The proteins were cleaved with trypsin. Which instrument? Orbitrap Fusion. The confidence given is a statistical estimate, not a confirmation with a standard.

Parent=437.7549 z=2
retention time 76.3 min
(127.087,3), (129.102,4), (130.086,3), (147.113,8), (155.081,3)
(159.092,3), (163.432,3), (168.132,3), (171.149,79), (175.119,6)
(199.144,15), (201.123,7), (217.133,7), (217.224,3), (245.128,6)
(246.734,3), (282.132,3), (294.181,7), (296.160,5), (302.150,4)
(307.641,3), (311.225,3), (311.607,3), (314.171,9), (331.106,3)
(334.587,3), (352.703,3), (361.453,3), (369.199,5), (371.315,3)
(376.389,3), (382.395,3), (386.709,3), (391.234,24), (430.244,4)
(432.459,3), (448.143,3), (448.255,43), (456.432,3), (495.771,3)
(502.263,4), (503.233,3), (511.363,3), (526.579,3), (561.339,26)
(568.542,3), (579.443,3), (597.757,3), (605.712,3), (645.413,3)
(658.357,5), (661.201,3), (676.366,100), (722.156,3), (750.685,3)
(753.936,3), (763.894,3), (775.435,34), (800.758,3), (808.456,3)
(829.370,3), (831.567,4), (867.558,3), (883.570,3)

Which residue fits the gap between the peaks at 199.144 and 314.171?
The two peaks differ by 115.027; this matches aspartate (D), residue mass 115.027.

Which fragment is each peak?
{"y6": 676.366, "a2": 171.149, "y4": 448.255, "y7": 775.435, "y5": 561.339, "y3": 391.234, "b2": 199.144, "b3": 314.171, "y1": 147.113, "internal-PF-CO": 217.133, "y2": 294.181, "internal-PF": 245.128, "b3-H2O": 296.160, "y6-H2O": 658.357, "internal-GPF": 302.150, "y1-H2O": 129.102, "y4-H2O": 430.244, "internal-GP-CO": 127.087, "internal-GP": 155.081, "y1-NH3": 130.086}

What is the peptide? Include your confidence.
VVDLGPFK
ID confidence: high, 99%